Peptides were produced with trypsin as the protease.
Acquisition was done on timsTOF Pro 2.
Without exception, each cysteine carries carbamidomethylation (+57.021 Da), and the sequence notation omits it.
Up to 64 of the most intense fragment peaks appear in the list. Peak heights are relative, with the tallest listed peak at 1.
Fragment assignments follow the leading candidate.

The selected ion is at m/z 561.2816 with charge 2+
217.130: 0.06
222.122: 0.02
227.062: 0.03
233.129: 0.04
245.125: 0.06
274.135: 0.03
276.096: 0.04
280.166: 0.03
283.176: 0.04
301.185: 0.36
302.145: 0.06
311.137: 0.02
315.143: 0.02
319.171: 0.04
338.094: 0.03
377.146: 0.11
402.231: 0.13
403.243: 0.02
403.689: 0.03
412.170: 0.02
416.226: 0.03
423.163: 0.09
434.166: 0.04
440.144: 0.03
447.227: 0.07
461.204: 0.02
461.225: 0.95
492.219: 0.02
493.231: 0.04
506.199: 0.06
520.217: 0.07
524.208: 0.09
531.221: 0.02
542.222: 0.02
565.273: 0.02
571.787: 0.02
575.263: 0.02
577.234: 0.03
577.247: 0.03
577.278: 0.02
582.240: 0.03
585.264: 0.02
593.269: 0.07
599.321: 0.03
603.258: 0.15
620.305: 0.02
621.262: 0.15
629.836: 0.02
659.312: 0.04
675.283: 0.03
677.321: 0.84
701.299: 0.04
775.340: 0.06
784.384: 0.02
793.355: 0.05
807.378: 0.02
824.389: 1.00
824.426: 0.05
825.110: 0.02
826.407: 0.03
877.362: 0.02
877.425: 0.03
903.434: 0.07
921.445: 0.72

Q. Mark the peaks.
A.
301.185,y3+
402.231,y4+
620.305,y5+
677.321,y6+
824.389,y7+
921.445,y8+
461.225,y8++
283.176,y3-H2O+
302.145,y5-NH3++
659.312,y6-H2O+
403.689,y7-H2O++
903.434,y8-H2O+
280.166,b3-H2O+
245.125,internal PF
276.096,internal GW(+31.99)
377.146,internal GW(+31.99)T
423.163,internal FGW(+31.99)
520.217,internal PFGW(+31.99)
524.208,internal FGW(+31.99)T
621.262,internal PFGW(+31.99)T

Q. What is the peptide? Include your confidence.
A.
#1 SLPFGW(+31.99)TPGK 0.90

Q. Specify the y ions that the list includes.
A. y3, y4, y5, y6, y7 and y8.